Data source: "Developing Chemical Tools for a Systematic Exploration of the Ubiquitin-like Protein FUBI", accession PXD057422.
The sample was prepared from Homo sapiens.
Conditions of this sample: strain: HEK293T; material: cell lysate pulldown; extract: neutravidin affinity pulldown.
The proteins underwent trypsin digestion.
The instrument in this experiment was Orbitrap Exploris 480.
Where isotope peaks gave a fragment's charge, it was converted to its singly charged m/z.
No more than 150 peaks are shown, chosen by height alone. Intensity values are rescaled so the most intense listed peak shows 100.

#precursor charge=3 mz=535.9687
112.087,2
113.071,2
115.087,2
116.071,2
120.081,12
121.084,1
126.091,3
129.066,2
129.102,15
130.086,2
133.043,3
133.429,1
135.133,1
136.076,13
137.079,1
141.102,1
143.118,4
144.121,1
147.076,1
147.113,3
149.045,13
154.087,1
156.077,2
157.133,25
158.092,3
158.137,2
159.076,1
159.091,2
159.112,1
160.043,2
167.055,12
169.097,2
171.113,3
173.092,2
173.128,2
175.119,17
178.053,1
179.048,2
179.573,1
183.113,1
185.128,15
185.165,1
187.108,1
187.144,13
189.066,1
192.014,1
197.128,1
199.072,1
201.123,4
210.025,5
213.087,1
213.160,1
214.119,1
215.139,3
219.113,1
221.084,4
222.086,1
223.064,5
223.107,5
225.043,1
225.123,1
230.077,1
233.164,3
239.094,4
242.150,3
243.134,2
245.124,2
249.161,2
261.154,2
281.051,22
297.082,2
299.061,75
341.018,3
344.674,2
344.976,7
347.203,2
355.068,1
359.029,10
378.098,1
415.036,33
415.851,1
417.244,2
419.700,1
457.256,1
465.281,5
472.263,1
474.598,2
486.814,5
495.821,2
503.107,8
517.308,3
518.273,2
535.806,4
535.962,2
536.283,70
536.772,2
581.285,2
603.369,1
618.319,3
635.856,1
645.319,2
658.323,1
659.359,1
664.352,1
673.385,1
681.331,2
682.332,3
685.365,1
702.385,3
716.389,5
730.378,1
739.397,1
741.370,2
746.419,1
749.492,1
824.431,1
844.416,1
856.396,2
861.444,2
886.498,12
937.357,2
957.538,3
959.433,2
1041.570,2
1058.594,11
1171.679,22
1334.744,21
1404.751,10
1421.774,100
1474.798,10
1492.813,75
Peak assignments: y(1) +R 175.119, y(3) +LE 417.244, y(5) +RQ[Deamidated] 702.385, y(7)++ +KV 465.281, y(8) +E 1058.594, y(9) +L 1171.679, y(10) +Y 1334.744, y(11) +S 1421.774, y(11)+++ 474.598, y(12) +A 1492.813, b(2) +LA 185.128, b(12)++ 716.389, y(1)-NH3 158.092, y(5)-NH3 685.365, y(8)-NH3 1041.570, y(10)-NH3++ 659.359, y(11)-NH3 1404.751, y(12)-H2O 1474.798, b(8)-H2O 886.498, a(2) 157.133, internal AS 159.076, internal LE-CO 215.139, internal LE-H2O 225.123, internal LE 243.134, imm. R-NH3 112.087, imm. Y 136.076, imm. Y iso1 137.079, a(2) iso1 158.137
Interpretation: LASYLEKVRQ[Deamidated]LER
Assignment confidence: confident, 98%
Lower-ranked matches: none close
Molecular formula: C71H120N20O22; Calculated mass: 1604.8886 Da; Matched intensity: 44%; Backbone bonds with an ion: 9 of 12; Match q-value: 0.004; Order not fixed by the main ion series: K7-V8, R9-Q10, L11-E12